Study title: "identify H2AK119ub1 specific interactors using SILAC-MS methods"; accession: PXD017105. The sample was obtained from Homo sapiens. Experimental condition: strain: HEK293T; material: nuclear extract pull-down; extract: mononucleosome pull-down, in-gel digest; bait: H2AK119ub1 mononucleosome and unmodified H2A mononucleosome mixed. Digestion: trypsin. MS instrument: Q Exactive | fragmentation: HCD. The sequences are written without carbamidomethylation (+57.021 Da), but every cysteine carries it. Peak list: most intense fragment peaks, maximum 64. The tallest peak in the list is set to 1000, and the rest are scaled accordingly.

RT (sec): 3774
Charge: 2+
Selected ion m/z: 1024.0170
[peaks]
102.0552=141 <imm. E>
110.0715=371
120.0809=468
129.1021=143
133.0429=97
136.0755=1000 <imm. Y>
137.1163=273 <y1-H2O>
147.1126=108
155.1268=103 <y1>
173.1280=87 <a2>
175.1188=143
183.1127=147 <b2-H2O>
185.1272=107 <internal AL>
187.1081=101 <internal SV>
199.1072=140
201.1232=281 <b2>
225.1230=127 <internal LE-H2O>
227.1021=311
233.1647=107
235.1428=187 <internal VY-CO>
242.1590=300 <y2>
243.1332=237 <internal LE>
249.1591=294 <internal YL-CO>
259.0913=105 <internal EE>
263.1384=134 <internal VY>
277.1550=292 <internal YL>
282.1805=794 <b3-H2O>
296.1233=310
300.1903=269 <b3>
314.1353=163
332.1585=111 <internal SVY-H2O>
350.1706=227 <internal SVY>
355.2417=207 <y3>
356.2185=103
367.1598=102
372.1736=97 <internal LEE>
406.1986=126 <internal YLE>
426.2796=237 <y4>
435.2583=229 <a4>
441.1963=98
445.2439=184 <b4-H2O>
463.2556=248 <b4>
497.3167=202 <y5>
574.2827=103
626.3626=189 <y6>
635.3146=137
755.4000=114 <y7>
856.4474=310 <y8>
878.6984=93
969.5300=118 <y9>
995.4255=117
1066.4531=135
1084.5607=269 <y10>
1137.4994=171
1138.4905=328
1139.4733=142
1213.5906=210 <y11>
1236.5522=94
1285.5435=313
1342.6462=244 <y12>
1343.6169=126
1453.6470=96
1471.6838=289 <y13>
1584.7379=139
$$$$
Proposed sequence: LSVYLEEEDITEEAALSK[Label:13C(6)15N(2)]
Estimated confidence: 0.99
Modified residues: a heavy SILAC label on K18; Elemental formula: C83[13C]6H143N17[15N]2O35; Calculated mass: 2046.0136 Da; Precursor mass error: +2.9 ppm; Intensity explained: 65%; Bonds covered: 16 of 17; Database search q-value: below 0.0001; Order not shown by the fragments: L1-S2